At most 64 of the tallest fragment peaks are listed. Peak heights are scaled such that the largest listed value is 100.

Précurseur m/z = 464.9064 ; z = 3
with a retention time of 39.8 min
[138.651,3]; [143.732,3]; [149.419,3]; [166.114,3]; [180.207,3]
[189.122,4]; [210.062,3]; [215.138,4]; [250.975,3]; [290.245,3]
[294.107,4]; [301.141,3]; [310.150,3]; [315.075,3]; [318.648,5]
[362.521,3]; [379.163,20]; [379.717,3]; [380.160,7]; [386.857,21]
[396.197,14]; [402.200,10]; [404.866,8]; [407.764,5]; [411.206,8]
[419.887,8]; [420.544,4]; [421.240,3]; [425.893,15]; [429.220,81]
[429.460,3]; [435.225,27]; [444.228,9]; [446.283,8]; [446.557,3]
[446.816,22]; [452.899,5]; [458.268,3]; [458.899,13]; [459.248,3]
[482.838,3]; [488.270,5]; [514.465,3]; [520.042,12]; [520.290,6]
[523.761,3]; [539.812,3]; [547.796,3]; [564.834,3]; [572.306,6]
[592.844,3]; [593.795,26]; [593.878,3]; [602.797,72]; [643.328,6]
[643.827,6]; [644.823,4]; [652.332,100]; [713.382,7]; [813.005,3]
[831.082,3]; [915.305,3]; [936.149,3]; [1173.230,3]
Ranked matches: {"GM[Oxidation]RGAFGKPQGTVA": "fairly confident, 90%"}
PTMs: oxidation on M2; Formula: C59H97N19O18S; Calculated mass: 1391.6980 Da; Precursor mass error: -0.4 ppm; Intensity explained: 42%; Bond coverage: 6 of 13; Precursor neutral mass: 1391.697 Da; Order not fixed by the main ion series: G1-G4, A5-F6, G7-K8, P9-Q10, G11-T12
Peak labels:
m/z 189.122: y2
m/z 572.306: y6
m/z 488.270: y10^2
m/z 318.648: b6^2
m/z 411.206: b8^2
m/z 523.761: b10^2
m/z 602.797: b12^2
m/z 652.332: b13^2
m/z 444.228: y9-NH3^2
m/z 402.200: b8-H2O^2
m/z 593.795: b12-H2O^2
m/z 643.328: b13-H2O^2
m/z 458.899: parent-H2O^3
m/z 643.827: b13-H2O^2 isotope

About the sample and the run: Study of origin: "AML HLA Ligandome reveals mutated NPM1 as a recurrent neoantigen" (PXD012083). Sample: Homo sapiens. Sample details: material: peripheral blood mononuclear cells; clinical group: acute myeloid leukemia; extract: HLA-bound peptides (immunoprecipitation). Digestion: none; peptides measured without protease treatment. Fragmentation technique: CID.